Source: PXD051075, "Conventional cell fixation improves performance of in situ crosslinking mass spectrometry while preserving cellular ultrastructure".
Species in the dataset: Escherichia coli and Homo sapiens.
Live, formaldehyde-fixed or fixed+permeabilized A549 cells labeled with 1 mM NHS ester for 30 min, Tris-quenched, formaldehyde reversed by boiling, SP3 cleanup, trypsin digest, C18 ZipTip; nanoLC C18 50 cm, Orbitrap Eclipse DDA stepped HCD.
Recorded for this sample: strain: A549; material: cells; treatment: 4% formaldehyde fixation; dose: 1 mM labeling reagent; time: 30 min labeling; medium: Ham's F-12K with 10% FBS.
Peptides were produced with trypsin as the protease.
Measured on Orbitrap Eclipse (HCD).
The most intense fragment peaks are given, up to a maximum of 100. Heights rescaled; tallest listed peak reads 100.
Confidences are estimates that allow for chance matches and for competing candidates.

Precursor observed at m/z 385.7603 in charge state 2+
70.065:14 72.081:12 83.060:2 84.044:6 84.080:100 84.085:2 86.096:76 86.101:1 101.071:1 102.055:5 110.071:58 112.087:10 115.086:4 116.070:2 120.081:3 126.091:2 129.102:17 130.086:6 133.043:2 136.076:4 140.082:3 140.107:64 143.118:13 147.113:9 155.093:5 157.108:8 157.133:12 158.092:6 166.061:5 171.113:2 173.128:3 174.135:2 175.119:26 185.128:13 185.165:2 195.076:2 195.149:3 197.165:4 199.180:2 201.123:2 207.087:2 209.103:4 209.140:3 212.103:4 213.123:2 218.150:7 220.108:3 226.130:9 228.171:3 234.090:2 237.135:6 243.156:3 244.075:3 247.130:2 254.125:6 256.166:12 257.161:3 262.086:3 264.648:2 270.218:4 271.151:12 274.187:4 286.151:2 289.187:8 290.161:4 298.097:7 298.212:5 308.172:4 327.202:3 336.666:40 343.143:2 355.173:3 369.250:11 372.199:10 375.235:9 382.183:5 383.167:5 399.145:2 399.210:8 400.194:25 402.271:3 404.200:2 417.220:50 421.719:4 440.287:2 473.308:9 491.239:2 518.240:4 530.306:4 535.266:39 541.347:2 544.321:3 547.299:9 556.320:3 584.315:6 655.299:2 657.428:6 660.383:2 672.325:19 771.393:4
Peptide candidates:
- IK(+56.03)AIAAK, probability 0.75
Precursor neutral mass: 769.506 Da
Assignments: 84.080 [Imm-K-NH3]; 86.096 [Imm-L/I]; 129.102 [y1-H2O]; 130.086 [y1-NH3]; 147.113 [y1]; 201.123 [y2-NH3]; 218.150 [y2]; 270.218 [a2]; 289.187 [y3]; 298.212 [b2]; 369.250 [b3]; 402.271 [y4]; 473.308 [y5]; 657.428 [y6]